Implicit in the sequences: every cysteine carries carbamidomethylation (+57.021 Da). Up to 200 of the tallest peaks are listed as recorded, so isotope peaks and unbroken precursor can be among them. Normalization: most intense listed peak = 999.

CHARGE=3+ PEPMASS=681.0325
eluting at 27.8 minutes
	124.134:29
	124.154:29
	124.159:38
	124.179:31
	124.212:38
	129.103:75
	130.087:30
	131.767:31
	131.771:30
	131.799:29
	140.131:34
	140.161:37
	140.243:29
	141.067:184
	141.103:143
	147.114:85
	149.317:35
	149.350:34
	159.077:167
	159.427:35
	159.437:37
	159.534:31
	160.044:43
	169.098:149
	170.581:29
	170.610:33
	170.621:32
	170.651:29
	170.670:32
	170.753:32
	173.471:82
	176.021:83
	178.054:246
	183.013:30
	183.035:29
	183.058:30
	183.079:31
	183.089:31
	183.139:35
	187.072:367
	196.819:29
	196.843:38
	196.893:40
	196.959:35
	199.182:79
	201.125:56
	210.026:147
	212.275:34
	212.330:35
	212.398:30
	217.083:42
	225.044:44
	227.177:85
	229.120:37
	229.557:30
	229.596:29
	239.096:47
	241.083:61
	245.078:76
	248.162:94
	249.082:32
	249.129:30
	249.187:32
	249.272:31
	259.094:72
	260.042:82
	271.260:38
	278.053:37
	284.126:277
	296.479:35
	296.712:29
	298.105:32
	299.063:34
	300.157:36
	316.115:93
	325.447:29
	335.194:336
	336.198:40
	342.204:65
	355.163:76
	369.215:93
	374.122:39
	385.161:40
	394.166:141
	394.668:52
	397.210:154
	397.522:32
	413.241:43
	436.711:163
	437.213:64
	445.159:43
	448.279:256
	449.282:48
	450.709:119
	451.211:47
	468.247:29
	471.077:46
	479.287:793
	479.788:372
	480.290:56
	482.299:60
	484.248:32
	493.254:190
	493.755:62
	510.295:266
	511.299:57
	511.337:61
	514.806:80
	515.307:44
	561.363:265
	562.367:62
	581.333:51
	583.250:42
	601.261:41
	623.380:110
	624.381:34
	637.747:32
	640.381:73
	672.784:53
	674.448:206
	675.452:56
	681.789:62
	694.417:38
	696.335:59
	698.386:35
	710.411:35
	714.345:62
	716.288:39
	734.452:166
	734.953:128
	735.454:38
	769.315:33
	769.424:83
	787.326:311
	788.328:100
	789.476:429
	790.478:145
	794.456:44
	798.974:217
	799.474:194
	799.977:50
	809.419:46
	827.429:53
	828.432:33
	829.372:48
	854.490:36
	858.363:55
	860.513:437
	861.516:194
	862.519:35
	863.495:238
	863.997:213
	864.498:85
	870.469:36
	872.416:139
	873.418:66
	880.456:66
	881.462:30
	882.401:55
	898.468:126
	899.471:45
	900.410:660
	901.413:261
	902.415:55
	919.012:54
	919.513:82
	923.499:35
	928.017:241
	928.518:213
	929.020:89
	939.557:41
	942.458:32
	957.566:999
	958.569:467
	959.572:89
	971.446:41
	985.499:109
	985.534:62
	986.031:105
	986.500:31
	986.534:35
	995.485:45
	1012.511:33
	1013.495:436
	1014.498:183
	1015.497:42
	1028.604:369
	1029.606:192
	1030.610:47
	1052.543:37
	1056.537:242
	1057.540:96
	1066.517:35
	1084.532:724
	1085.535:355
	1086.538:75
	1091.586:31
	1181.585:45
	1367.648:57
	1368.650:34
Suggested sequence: ADEEEGRLIAPADILISTK (confidence 0.99)
Mods: none | Elemental formula: C88H149N23O32 | Monoisotopic mass: 2040.0739 Da | Precursor error: +0.9 ppm | Share of listed intensity explained: 77% | Protein's organism: Kuenenia stuttgartiensis | Order not fixed by the main ion series: G6-R7
Fragment annotation: 147.114 y1, 248.162 y2, 335.194 y3, 448.279 y4, 561.363 y5, 674.448 y6, 789.476 y7, 860.513 y8, 957.566 y9, 479.287 y9^2+, 1028.604 y10, 514.806 y10^2+, 734.452 y14^2+, 798.974 y15^2+, 863.495 y16^2+, 928.017 y17^2+, 985.534 y18^2+, 187.072 b2, 316.115 b3, 445.159 b4, 787.326 b7, 394.166 b7^2+, 900.410 b8, 450.709 b8^2+, 1013.495 b9, 1084.532 b10, 1181.585 b11, 1367.648 b13, 129.103 y1-H2O, 130.087 y1-NH3, 939.557 y9-H2O, 854.490 y16-H2O^2+, 919.012 y17-H2O^2+, 298.105 b3-H2O, 769.315 b7-H2O, 385.161 b7-H2O^2+, 882.401 b8-H2O, 995.485 b9-H2O, 1066.517 b10-H2O, 159.077 a2, 872.416 a8, 985.499 a9, 1056.537 a10, 141.103 internal AP-CO, 169.098 internal AP, 199.182 internal LI-CO, 201.125 internal IS, 217.083 internal DE-CO, 227.177 internal LI, 229.120 internal DI, 241.083 internal EE-H2O, 245.078 internal DE, 259.094 internal EE, 284.126 internal PAD, 300.157 internal ADI, 342.204 internal DIL, 355.163 internal APAD, 374.122 internal DEE, 397.210 internal PADI, 413.241 internal ADIL, 510.295 internal PADIL, 623.380 internal PADILI, 336.198 y3 iso1, 394.668 b7^2+ iso1, 449.282 y4 iso1, 451.211 b8^2+ iso1, 479.788 y9^2+ iso1, 480.290 y9^2+ iso2, 511.299 internal PADIL iso1, 515.307 y10^2+ iso1, 562.367 y5 iso1, 624.381 internal PADILI iso1, 675.452 y6 iso1, 734.953 y14^2+ iso1, 735.454 y14^2+ iso2, 788.328 b7 iso1, 790.478 y7 iso1, 799.474 y15^2+ iso1, 799.977 y15^2+ iso2, 861.516 y8 iso1, 862.519 y8 iso2, 863.997 y16^2+ iso1, 864.498 y16^2+ iso2, 873.418 a8 iso1, 901.413 b8 iso1, 902.415 b8 iso2, 919.513 y17-H2O^2+ iso1, 928.518 y17^2+ iso1, 929.020 y17^2+ iso2, 958.569 y9 iso1, 959.572 y9 iso2, 986.031 y18^2+ iso1, 986.500 a9 iso1, 986.534 y18^2+ iso2, 1014.498 b9 iso1, 1015.497 b9 iso2, 1029.606 y10 iso1, 1030.610 y10 iso2, 1057.540 a10 iso1, 1085.535 b10 iso1, 1086.538 b10 iso2, 1368.650 b13 iso1

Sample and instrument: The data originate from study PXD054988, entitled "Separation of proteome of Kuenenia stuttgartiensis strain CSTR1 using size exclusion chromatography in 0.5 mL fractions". Sampled organism(s): Candidatus Kuenenia stuttgartensis. Sample details: run type: fraction series; strain: CSTR1; material: cell extract; extract: size exclusion fraction F4 (0.5 mL); fraction: F4. Cleavage enzyme: trypsin. The measurements used Orbitrap Fusion as the mass spectrometer and HCD for fragmentation.